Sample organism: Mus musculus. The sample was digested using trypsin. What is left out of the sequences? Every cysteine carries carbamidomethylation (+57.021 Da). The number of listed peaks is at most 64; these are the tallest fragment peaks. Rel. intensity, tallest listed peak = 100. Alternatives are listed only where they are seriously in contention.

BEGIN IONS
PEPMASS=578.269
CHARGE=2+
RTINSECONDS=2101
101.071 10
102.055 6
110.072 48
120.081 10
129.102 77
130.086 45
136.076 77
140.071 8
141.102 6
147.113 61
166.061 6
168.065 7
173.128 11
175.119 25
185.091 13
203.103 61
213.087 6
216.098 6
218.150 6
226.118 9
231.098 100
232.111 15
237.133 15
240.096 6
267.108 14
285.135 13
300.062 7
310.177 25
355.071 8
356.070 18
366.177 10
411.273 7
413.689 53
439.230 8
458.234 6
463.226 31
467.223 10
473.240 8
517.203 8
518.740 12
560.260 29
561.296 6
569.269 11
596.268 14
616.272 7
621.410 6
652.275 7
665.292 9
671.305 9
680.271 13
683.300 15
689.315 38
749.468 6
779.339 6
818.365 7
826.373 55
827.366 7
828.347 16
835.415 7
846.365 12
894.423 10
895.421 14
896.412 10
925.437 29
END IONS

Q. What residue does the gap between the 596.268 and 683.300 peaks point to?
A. The interval measures 87.032 and matches serine (S), residue mass 87.032.

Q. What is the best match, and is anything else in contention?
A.
- TEVHESYYK 99%

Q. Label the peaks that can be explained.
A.
102.055,E immonium
110.072,H immonium
129.102,y1-H2O
130.086,y1-NH3
136.076,Y immonium
147.113,y1
203.103,a2
213.087,b2-H2O
231.098,b2
237.133,int VH
267.108,int HE
310.177,y2
366.177,int EVH
413.689,y6^2
439.230,a4
463.226,y7^2
467.223,b4
473.240,y3
517.203,int HESY
518.740,y8-H2O^2
569.269,parent-H2O^2
596.268,b5
665.292,b6-H2O
671.305,y5-H2O
683.300,b6
689.315,y5
818.365,a7
826.373,y6
828.347,b7-H2O
846.365,b7
925.437,y7